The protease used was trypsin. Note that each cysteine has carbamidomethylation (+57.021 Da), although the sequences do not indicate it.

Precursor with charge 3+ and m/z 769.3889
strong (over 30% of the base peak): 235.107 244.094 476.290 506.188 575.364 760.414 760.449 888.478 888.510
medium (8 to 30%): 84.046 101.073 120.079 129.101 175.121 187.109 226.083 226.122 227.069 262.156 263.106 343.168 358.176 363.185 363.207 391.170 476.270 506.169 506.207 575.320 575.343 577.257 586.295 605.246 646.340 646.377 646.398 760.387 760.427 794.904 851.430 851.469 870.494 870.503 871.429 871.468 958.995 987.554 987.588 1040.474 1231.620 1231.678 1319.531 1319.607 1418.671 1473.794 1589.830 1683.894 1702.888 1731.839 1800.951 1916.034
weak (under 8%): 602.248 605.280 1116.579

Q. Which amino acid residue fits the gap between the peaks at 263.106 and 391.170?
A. That is a gap of 128.064, so it matches glutamine (Q) (residue mass 128.059).

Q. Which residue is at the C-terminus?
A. R = arginine.

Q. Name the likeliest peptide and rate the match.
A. DFQDVLDNKDEVQNAVLTSR (confident)

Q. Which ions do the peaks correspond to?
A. {"a2": 235.107, "y4": 476.290, "b4": 506.188, "y8": 888.478, "int. QD": 244.094, "y6": 646.398, "y5": 575.343, "y3": 363.207, "y7": 760.427, "Imm-Q": 101.073, "y11": 1231.620, "b2": 263.106, "b3": 391.170, "int. QDV": 343.168, "y9": 987.554, "y2": 262.156, "y15²⁺": 851.430, "y16": 1800.951, "Imm-F": 120.079, "y13": 1473.794, "Imm-E-H2O": 84.046, "y17": 1916.034, "b11": 1319.607, "y1": 175.121, "y8-NH3": 871.468, "y8-H2O": 870.494, "b5": 605.246, "y14²⁺": 794.904, "b15": 1731.839, "b12": 1418.671, "int. DNK": 358.176, "y15-H2O": 1683.894, "y10": 1116.579}